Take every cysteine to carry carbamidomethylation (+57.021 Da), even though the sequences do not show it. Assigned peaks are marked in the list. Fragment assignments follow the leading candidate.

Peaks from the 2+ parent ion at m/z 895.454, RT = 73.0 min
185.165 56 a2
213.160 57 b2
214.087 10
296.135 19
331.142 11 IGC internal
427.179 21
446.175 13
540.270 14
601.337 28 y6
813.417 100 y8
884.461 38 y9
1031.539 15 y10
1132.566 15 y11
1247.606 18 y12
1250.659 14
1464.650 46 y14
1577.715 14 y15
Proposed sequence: IVIGCDTFAPDINGAAR, probability 99%
Modifications: only the fixed ones; Formula: C77H124N22O25S; Monoisotopic mass: 1788.8829 Da; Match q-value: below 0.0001; Precursor neutral mass: 1788.893 Da; Stretches of unproven order: I1-V2, G4-C5, P10-D11, I12-R17

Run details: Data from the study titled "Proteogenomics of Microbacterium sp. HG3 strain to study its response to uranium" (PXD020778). Derived from Microbacterium sp. For digestion, trypsin was used. Measured on Q Exactive HF.